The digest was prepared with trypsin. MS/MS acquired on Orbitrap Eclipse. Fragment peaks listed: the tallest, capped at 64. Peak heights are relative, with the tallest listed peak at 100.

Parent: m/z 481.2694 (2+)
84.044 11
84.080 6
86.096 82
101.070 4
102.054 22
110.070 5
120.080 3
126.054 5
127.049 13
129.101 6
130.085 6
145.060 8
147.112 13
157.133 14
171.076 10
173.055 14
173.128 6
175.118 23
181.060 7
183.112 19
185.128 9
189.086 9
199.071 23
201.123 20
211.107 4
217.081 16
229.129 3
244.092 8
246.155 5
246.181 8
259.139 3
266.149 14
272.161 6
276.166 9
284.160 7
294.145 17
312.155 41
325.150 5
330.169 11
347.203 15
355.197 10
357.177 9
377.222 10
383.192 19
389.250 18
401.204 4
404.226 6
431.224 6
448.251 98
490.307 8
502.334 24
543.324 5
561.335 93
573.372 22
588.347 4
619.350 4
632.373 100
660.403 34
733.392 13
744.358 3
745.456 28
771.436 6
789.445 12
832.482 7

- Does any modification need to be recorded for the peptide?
  No.

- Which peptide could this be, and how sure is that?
  ESLAITTAR [near certain, 99%]

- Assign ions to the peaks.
  84.044,imm. E-18
86.096,imm. L/I
102.054,a1
157.133,int LA-28
173.128,int SL-28
175.118,y1
183.112,int SL-18
185.128,int LA
189.086,a2
199.071,b2-18
201.123,int SL
217.081,b2
229.129,y2-17
246.155,y2
272.161,int SLA
312.155,b3-18
330.169,b3
347.203,y3
383.192,b4-18
401.204,b4
431.224,y4-17
448.251,y4
543.324,y5-18
561.335,y5
632.373,y6
745.456,y7
832.482,y8

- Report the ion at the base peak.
  The ion y6 accounts for m/z 632.373: the last 6 residues (AITTAR), charge 1+.